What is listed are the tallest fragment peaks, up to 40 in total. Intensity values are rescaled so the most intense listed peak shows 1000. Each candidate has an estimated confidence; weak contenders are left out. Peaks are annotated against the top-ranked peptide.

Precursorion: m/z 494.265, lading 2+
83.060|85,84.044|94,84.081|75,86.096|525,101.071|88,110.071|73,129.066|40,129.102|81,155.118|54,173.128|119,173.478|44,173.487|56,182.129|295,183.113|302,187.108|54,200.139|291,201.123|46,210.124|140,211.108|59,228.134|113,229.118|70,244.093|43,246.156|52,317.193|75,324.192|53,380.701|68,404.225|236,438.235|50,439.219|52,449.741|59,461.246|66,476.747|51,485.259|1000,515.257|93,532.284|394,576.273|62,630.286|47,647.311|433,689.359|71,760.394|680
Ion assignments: [(485.259, "prec-H2O++"), (760.394, "y7"), (86.096, "immonium L/I"), (647.311, "y6"), (532.284, "y5"), (200.139, "a2"), (404.225, "y4"), (210.124, "b2-H2O"), (228.134, "b2"), (84.044, "immonium Q-NH3"), (515.257, "y5-NH3"), (101.071, "a1"), (317.193, "y3"), (229.118, "int LD"), (380.701, "y7++"), (449.741, "b8++"), (211.108, "b2-NH3"), (324.192, "b3-NH3"), (439.219, "b4-NH3"), (246.156, "y2"), (438.235, "b4-H2O"), (630.286, "y6-NH3"), (201.123, "int LD-CO"), (244.093, "int DQ")]
Peptide: QVLDQSARA
Conf.: 99%
Modifications: none; Formula: C40H70N14O15; Bonds covered: 7 of 8; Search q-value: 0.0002; Source protein: Programmed cell death protein 5 (PDCD5, O14737); Precursor neutral mass: 986.515 Da; Order not shown by the fragments: Q1-V2

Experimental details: Taxon: Homo sapiens. Recorded for this sample: run type: fraction series; strain: SK-N-MC expressing HLA-A*02:01; material: cells; health: Ewing sarcoma; treatment: interferon gamma; dose: 100 IU/mL; time: 24 h; extract: HLA class I peptides (bb7.2 immunoprecipitation); fraction: 9. Protease digestion: not performed. Fragment spectra were generated by HCD and measured on Orbitrap Fusion.